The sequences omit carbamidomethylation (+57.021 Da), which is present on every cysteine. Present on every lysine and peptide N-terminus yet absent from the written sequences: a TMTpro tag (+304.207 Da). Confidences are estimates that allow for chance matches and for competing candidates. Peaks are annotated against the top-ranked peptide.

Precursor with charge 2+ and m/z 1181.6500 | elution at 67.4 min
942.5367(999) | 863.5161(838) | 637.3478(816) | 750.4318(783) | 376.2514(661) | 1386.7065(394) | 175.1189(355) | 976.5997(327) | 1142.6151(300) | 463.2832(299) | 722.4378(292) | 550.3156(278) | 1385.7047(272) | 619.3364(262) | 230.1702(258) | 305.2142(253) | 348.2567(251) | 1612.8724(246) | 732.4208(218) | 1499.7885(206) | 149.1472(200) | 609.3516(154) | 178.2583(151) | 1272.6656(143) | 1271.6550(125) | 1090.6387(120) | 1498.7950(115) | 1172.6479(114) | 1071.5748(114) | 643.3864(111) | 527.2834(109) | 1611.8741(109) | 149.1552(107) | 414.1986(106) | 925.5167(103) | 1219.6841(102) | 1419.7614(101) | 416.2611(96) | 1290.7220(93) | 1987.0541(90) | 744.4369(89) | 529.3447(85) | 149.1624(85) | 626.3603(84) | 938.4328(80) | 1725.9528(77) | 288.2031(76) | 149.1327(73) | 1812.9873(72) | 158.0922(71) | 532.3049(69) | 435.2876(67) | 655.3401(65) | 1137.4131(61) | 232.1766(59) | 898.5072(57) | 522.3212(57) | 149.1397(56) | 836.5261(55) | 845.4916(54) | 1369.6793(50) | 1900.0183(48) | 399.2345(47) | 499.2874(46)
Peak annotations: 942.5367: y8; 863.5161: b6; 637.3478: b4; 750.4318: b5; 376.2514: b1; 1386.7065: y12+i; 175.1189: y1; 976.5997: b7; 1142.6151: y10; 463.2832: b2; 722.4378: a5; 550.3156: b3; 1385.7047: y12; 619.3364: b4-H2O; 305.2142: whole tag; 348.2567: a1; 1612.8724: y14+i; 732.4208: b5-H2O; 1499.7885: b12-NH3; 609.3516: a4; 1272.6656: y11+i; 1271.6550: y11; 1090.6387: b8; 1498.7950: y13; 1172.6479: precursor-NH3²⁺; 1071.5748: y9; 643.3864: y5; 527.2834: y9-H2O²⁺; 1611.8741: y14; 414.1986: int PTTN; 925.5167: y8-NH3; 1219.6841: b9; 1419.7614: b11; 416.2611: y3; 1290.7220: b10; 744.4369: y6; 529.3447: y4; 626.3603: y5-NH3; 288.2031: y2; 158.0922: y1-NH3; 532.3049: b3-H2O; 435.2876: a2; 655.3401: int PTTNIQ; 522.3212: a3; 845.4916: y7; 399.2345: y3-NH3
Assignment: ASSSILINEAEPTTNIQIR picked at isotope +1, probability 90%
PTMs: only the fixed ones
Matched intensity: 87%
Source protein: NSFL1 cofactor p47 (Nsfl1c, Q9CZ44)
Residues: 283-301
Protein's organism: Mus musculus
Neutral mass: 2361.285 Da (M+1 peak)

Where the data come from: The sample derives from Mus musculus. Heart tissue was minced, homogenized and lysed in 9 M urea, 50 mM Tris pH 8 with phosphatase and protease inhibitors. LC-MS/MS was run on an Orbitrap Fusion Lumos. Sample conditions: material: heart. Digest: trypsin. MS2 spectra: HCD, acquired on Orbitrap Fusion Lumos.